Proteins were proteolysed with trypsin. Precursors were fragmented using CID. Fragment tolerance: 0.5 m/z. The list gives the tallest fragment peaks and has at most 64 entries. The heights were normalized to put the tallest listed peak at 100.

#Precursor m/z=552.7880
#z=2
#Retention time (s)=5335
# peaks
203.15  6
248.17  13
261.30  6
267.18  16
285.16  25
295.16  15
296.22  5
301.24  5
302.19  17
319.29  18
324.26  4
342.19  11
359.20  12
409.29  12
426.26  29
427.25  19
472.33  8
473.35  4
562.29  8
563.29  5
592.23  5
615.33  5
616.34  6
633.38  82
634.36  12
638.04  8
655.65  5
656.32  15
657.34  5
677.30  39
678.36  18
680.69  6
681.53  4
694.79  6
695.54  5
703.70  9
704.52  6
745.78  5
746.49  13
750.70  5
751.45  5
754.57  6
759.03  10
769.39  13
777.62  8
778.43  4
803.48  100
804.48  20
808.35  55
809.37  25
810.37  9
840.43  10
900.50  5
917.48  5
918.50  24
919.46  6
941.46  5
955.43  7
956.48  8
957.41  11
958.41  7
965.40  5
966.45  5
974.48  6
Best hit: WDGINSLATK
Certainty: near certain
Molecular formula: C49H77N13O16; Precursor mass error: +0.3 ppm; Protein: Uncharacterized protein (B9G79_00790, A0A1Z3N447); Protein's organism: Bdellovibrio bacteriovorus; Residues whose order the peaks leave open: N5-L7, T9-K10
Peak labels: 248.17 [y2]; 319.29 [y3]; 633.38 [y6]; 746.49 [y7]; 803.48 [y8]; 918.50 [y9]; 302.19 [b2]; 359.20 [b3]; 472.33 [b4]; 301.24 [y3-18]; 615.33 [y6-18]; 616.34 [y6-17]; 900.50 [y9-18]; 285.16 [b2-17]; 342.19 [b3-17]; 656.32 [b6-17]; 769.39 [b7-17]; 840.43 [b8-17]; 941.46 [b9-17]; 634.36 [y6+i]; 657.34 [b6-17+i]; 804.48 [y8+i]; 919.46 [y9+i]